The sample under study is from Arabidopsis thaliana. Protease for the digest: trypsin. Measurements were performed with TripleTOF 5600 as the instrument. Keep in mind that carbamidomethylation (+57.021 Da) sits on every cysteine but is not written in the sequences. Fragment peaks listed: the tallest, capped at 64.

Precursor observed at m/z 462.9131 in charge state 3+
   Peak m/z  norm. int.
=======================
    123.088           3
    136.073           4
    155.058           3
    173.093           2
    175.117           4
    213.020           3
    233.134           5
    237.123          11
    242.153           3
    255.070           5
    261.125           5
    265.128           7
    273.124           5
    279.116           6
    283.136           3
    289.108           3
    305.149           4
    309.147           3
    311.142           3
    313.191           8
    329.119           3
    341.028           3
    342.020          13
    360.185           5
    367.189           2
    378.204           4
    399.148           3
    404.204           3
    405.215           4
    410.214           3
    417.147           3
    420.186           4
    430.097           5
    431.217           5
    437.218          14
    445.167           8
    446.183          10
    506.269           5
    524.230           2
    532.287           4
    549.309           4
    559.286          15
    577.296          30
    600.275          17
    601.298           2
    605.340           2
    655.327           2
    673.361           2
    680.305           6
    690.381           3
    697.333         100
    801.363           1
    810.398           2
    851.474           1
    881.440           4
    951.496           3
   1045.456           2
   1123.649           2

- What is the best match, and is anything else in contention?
  TYLQALPYFDR
Chance of being right: 99%

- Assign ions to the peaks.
  y1 at 175.117, a2 at 237.123, internal-PY at 261.125, y2-NH3 at 273.124, b3-H2O at 360.185, b3 at 378.204, internal-YLQ at 405.215, y3-NH3 at 420.186, y3 at 437.218, b4 at 506.269, b5-H2O at 559.286, b5 at 577.296, y4 at 600.275, b6-NH3 at 673.361, y5-NH3 at 680.305, b6 at 690.381, y5 at 697.333, y7 at 881.440

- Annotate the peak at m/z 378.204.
  Identity of m/z 378.204: b3 - the first 3 residues (TYL), charge 1+.

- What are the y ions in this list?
  y1, y3, y4, y5 and y7.

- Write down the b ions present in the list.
  b3, b4, b5 and b6.

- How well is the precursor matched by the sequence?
  The calculated m/z comes out at 462.9066, for an error of +14.1 ppm.